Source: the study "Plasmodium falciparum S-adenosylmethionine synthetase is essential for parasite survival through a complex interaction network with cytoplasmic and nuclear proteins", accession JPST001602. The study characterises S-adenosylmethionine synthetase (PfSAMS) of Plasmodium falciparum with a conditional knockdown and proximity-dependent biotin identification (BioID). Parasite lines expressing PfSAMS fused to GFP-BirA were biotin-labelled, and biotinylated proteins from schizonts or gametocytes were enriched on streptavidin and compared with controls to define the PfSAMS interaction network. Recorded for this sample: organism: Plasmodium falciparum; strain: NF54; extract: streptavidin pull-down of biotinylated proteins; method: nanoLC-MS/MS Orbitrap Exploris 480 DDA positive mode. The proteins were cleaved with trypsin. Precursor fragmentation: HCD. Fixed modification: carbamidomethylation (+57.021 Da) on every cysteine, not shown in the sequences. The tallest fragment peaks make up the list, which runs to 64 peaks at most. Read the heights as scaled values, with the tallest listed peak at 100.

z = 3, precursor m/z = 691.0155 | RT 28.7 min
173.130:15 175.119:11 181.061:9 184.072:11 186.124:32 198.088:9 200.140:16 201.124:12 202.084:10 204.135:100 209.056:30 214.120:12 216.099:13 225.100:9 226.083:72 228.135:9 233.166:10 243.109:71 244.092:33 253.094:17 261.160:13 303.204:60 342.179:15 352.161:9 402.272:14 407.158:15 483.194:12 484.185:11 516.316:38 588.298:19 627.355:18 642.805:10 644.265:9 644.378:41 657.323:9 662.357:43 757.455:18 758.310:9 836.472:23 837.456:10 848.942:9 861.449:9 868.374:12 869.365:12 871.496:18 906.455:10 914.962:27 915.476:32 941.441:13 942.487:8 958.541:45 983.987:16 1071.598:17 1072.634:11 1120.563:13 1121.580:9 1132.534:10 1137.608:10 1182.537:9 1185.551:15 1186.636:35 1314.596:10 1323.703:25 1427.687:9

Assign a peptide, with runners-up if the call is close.
NQNEYVHDISNIQNVVGK
Assignment confidence: very high, 99%

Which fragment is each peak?
internal IS-CO 173.130; internal SN-H2O 184.072; y2-H2O 186.124; internal NI-CO 200.140; internal IS 201.124; internal SN 202.084; y2 204.135; internal NV 214.120; internal NE-CO 216.099; b2-H2O 225.100; b2-NH3 226.083; internal NI 228.135; b2 243.109; internal NE 244.092; internal HD 253.094; y3 303.204; internal QNV 342.179; internal VHD 352.161; y4 402.272; internal NEY 407.158; y5 516.316; y6-NH3 627.355; y6 644.378; y12++ 662.357; y7 757.455; y15-H2O++ 848.942; b7-NH3 868.374; y8 871.496; y16-NH3++ 906.455; y16++ 914.962; y9 958.541; y10 1071.598; b10-H2O 1182.537; y11 1186.636; b11 1314.596; y12 1323.703

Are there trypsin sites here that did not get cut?
None present.

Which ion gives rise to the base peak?
For m/z 204.135, the assignment is y2: the last 2 residues (GK), charge 1+.

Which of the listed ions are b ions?
b2 and b11.

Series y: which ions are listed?
y2, y3, y4, y5, y6, y7, y8, y9, y10, y11, y12 and y16.